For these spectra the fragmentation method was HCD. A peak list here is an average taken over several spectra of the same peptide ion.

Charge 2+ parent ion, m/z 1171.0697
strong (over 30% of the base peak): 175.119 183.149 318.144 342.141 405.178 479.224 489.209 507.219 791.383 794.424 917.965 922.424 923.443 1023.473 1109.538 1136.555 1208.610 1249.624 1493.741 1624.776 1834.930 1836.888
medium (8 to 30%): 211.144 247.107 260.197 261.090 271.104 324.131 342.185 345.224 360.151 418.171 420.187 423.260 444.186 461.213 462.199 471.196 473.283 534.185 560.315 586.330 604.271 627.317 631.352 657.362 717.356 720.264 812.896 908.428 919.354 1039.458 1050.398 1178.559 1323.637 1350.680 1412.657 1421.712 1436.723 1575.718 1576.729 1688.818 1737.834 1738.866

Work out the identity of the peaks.
260.197 y2 +LK; 423.260 y3 +Y; 586.330 y4 +Y; 657.362 y5 +A; 794.424 y6 +H; 1109.538 y8 +WE; 1208.610 y9 +V; 1323.637 y10 +D; 1436.723 y11 +L; 1493.741 y12 +G; 1624.776 y13 +M; 812.896 y13^2; 1834.930 y15 +PI; 917.965 y15^2; 360.151 b5; 507.219 b6 +F; 604.271 b7 +P; 717.356 b8 +I; 342.141 b5-18; 489.209 b6-18; 479.224 a6; 342.185 int PIM; 627.317 int PIMGLD

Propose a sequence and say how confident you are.
SGASGFPIMGLDVWEHAYYLK
ID confidence: 0.99

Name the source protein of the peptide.
Superoxide dismutase [Mn] (sodA, P00448), residues 157 to 177.

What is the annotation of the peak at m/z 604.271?
m/z 604.271 is due to b7, that is, the first 7 residues (SGASGFP), charge 1+.